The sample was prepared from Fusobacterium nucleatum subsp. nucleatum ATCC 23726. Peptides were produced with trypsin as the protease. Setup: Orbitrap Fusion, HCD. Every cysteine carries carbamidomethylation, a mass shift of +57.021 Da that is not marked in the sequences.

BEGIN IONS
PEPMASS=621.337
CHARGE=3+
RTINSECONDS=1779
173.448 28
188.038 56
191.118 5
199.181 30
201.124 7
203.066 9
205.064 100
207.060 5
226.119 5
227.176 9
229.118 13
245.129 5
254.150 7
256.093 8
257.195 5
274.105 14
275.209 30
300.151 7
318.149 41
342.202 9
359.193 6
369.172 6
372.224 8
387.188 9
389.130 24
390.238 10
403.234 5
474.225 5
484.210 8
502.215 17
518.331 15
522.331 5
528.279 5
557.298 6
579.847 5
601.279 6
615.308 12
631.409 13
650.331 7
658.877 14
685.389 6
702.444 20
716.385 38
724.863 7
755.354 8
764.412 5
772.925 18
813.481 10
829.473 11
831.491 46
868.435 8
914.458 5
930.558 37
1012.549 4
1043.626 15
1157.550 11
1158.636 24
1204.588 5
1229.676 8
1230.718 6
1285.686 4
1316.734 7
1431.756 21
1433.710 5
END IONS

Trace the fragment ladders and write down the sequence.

The precursor ion at m/z 621.337 carries charge 3+, so its neutral mass is 1860.989 Da.

The y series is read from the C-terminus and starts from water plus a proton (19.018):
y2 275.209: +256.191 = a mass that would fit K + K
y3 390.238: +115.029 = D
y4 518.331: +128.093 = K
y5 631.409: +113.078 = L/I
y6 702.444: +71.035 = A
y7 831.491: +129.047 = E
y8 930.558: +99.067 = V
y9 1043.626: +113.068 = L/I
y ion 1316.734: +273.108 = maybe C(+57.02) + L/I, or S + W; order not shown
y ion 1431.756: +115.022 = D
From the final y ion to the whole peptide (MH+): 430.24 = an open gap

b fragments, read from the N-terminus, starting with one proton (1.007):
b2 205.064: +204.057 = maybe G + M(+15.99); order not shown
b3 318.149: +113.085 = L/I

The complement of y 1431.756 lies 113.10 from b 318.149: L/I

What the steps support is [gap 204.057]LLD[gap 273.108]LVEALKD[gap 256.191]; they leave the rest open. Read L as L or I.

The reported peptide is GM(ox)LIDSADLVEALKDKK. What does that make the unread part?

204.057: GM(ox), 204.057 by calculation
273.108: SAD, 273.096 by calculation
256.191: KK, 256.190 by calculation
Total: 1860.987 Da calculated, 1860.989 Da from the precursor.

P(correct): 99%
Assignments: 205.064 (b2), 831.491 (y7), 318.149 (b3), 716.385 (y13++), 930.558 (y8), 199.181 (int(LI-CO)), 275.209 (y2), 389.130 (int(DSAD)), 1431.756 (y13), 702.444 (y6), 772.925 (y14++), 1043.626 (y9), 518.331 (y4), 274.105 (int(DSA)), 658.877 (y12++), 229.118 (int(ID)), 631.409 (y5), 829.473 (y15++), 390.238 (y3), 813.481 (y7-H2O), 227.176 (int(LI)), 203.066 (int(DS)), 342.202 (int(LID)), 387.188 (int(IDSA)), 868.435 (b9-CH4SO), 755.354 (b8-CH4SO), 256.093 (int(DSA-H2O)), 372.224 (y3-H2O), 201.124 (int(ID-CO)), 1316.734 (y12), 254.150 (b3-CH4SO), 764.412 (y14-NH3++), 522.331 (y9++), 579.847 (y10++), 257.195 (y2-H2O)